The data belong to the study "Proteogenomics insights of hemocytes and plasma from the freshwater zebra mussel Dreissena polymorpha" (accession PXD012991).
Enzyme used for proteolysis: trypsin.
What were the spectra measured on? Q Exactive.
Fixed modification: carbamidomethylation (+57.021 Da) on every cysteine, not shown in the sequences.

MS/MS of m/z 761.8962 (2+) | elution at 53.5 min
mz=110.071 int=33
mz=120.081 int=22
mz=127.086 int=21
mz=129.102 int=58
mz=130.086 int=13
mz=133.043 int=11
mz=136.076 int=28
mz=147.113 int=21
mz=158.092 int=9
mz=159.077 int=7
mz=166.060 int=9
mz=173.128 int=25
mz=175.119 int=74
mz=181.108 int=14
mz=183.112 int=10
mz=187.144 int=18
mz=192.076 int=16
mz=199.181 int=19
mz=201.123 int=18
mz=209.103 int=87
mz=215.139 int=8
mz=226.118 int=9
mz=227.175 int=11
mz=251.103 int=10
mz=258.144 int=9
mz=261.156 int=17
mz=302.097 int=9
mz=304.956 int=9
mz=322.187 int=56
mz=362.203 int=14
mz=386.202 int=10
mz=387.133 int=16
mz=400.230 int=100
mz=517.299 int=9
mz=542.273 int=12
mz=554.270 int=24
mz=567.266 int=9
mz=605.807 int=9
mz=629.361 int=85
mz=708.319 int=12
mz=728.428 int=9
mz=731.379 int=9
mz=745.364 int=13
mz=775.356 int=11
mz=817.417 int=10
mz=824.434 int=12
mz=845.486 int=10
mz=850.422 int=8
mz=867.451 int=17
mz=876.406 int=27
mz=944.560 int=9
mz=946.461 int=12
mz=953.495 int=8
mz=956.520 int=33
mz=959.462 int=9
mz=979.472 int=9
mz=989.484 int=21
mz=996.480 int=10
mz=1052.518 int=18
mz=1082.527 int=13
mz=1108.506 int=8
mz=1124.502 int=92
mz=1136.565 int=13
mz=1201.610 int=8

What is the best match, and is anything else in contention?
AHLMNPMVPGLTGGK
Assignment confidence: high

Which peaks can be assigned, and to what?
  147.113 y_1
  261.156 y_3
  362.203 y_4
  629.361 y_7
  728.428 y_8
  956.520 y_10
  1201.610 y_12
  209.103 b_2
  322.187 b_3
  567.266 b_5
  129.102 y_1-H2O
  130.086 y_1-NH3
  181.108 a_2
  110.071 imm(H)

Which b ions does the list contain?
b2, b3 and b5.

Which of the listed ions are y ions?
y1, y3, y4, y7, y8, y10 and y12.